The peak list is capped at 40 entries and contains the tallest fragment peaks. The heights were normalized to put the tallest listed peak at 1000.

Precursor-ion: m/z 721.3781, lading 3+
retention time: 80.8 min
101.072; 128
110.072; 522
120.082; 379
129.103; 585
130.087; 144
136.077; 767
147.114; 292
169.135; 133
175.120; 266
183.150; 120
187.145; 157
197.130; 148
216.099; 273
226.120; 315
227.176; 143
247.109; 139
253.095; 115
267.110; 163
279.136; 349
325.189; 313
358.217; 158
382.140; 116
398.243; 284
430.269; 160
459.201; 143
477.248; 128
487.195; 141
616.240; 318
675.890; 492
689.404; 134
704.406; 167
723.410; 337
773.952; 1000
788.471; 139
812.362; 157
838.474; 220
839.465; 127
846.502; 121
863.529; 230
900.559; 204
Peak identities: imm(Q) at 101.072; imm(H) at 110.072; imm(Y) at 136.077; internal-PV-CO at 169.135; y1 at 175.120; internal-PV at 197.130; internal-PQ at 226.120; internal-DH at 253.095; internal-HE at 267.110; internal-VPQ at 325.189; internal-DHE at 382.140; a4 at 459.201; b4 at 487.195; b5 at 616.240; y11 2+ at 675.890; y13 2+ at 773.952; b7 at 812.362; y14 2+ at 838.474; y7-NH3 at 846.502; y7 at 863.529
Candidates: {"YADHEPVPQVYPLPQRPR": "90%"}
Mods: none
Calculated mass: 2161.1069 Da
Precursor error: +2.6 ppm
Explained intensity: 57%
Observed mass: 2161.112 Da
Peptide ends: one end was not made by the enzyme

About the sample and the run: Species sampled: Candida albicans. Conditions of this sample: material: isolated mitochondria; extract: FASP trypsin digest. The protein sample was treated with trypsin for digestion. Note that the data were acquired on LTQ Orbitrap Elite with HCD fragmentation.